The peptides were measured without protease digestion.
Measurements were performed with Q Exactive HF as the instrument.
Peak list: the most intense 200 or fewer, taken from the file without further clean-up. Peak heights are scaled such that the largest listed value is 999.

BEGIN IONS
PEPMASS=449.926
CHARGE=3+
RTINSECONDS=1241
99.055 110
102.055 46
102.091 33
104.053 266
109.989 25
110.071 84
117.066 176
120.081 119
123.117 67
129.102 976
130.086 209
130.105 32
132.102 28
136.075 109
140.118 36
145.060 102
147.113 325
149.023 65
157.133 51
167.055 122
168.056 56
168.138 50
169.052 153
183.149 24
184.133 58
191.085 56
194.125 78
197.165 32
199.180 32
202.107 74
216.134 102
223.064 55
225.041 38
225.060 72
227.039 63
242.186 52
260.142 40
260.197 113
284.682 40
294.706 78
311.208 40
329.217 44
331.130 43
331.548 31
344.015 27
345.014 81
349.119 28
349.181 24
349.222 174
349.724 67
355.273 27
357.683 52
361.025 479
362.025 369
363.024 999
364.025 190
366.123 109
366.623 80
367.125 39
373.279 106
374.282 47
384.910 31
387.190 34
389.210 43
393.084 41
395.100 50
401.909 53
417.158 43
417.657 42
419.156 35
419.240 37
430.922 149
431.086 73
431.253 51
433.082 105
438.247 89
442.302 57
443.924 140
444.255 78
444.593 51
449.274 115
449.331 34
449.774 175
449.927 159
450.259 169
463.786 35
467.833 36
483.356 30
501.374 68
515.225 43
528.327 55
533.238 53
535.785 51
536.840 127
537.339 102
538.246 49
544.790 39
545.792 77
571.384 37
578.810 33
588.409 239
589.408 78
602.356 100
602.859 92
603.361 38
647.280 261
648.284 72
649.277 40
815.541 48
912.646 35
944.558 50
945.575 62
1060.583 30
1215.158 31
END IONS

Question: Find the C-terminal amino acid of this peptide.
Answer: Lysine, i.e. K.

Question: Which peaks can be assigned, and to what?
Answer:
* 147.113 = y1
* 260.197 = y2
* 373.279 = y3
* 501.374 = y4
* 588.409 = y5
* 294.706 = y5++
* 815.541 = y7
* 536.840 = y9++
* 602.356 = y10++
* 401.909 = y10+++
* 430.922 = y11+++
* 145.060 = b2
* 533.238 = b5
* 647.280 = b6
* 544.790 = b10++
* 129.102 = y1-H2O
* 130.086 = y1-NH3
* 242.186 = y2-H2O
* 571.384 = y5-NH3
* 463.786 = y8-H2O++
* 528.327 = y9-NH3++
* 515.225 = b5-H2O
* 535.785 = b10-H2O++
* 117.066 = a2
* 443.924 = prec-H2O+++
* 449.927 = prec+++
* 311.208 = ISK-H2O internal
* 329.217 = ISK internal
* 442.302 = ISKL internal
* 102.055 = E immonium
* 104.053 = M immonium
* 130.105 = y1-H2O 13C
* 374.282 = y3 13C
* 431.253 = y11+++ 13C
* 444.255 = prec-H2O+++ 13C
* 444.593 = prec-H2O+++ 13C2
* 450.259 = prec+++ 13C
* 537.339 = y9++ 13C
* 589.408 = y5 13C
* 602.859 = y10++ 13C
* 603.361 = y10++ 13C2
* 648.284 = b6 13C

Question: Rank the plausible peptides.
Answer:
- GSMKENISKLLK, 99%